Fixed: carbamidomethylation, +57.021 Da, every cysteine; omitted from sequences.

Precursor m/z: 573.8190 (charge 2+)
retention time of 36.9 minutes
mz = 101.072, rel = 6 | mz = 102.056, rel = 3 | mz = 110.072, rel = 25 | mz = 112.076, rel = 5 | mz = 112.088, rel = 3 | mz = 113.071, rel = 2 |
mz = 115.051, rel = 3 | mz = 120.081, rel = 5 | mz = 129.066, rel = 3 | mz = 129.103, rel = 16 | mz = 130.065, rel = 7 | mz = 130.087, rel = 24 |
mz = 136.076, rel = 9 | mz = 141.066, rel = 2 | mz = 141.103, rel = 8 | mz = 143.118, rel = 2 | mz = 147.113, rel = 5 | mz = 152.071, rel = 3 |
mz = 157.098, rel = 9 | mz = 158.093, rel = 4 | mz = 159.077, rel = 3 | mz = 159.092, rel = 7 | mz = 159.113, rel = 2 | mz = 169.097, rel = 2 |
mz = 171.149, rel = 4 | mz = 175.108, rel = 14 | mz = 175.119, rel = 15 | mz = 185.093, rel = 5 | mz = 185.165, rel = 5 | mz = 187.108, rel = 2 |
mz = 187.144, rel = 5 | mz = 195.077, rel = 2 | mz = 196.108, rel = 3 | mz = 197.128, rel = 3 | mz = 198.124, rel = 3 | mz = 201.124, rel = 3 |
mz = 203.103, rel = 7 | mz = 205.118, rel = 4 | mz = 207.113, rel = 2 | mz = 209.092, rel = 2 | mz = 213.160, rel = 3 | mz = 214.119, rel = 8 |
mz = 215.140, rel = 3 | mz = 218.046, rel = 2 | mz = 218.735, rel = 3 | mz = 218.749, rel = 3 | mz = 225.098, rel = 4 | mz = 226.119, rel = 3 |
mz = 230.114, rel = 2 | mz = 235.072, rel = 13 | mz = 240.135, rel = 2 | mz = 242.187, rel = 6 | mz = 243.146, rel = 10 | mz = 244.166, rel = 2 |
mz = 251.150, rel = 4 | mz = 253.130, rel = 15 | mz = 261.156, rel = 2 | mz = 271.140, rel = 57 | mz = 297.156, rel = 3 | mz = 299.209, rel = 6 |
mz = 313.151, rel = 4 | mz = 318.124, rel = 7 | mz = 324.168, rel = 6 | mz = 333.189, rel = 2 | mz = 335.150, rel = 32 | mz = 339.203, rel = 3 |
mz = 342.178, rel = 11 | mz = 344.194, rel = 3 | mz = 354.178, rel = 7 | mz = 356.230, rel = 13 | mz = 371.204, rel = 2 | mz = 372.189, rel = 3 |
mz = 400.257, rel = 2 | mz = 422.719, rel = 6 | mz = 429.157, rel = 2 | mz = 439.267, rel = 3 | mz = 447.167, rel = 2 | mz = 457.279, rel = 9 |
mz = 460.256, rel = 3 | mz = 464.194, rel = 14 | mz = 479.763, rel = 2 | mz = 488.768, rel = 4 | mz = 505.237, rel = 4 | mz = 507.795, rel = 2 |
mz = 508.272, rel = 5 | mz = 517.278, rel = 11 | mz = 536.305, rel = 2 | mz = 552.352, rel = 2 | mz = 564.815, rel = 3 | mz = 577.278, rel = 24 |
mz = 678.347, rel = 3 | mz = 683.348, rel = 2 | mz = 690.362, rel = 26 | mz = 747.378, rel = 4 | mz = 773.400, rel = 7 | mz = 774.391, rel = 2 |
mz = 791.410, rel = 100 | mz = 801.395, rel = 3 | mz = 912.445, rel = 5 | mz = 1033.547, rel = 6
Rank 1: LK(gg)TILECR
Confidence: 99%
Modified residues: a diglycine remnant of ubiquitin on K2
Formula: C48H87N15O15S
Calculated mass: 1145.6227 Da
Mass error: +0.7 ppm
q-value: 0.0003
From protein: E3 ubiquitin-protein ligase RNF103 (RNF103, O00237)
Residues: 48-55
Neutral mass: 1145.623 Da
Labelled peaks: {"Imm-E": 102.056, "Imm-R-NH3": 112.088, "y1-NH3": 158.093, "y1": 175.119, "y2-NH3": 318.124, "y2": 335.150, "b2-NH3": 339.203, "b2": 356.230, "b3-H2O": 439.267, "y3-NH3": 447.167, "b3": 457.279, "y3": 464.194, "y7-H2O++": 508.272, "y7++": 517.278, "b4-H2O": 552.352, "parent-H2O++": 564.815, "y4": 577.278, "y5": 690.362, "y6-H2O": 773.400, "y6": 791.410, "y7": 1033.547}

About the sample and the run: Origin (species): Homo sapiens. Proteolysis: trypsin. Measured on Q Exactive (HCD).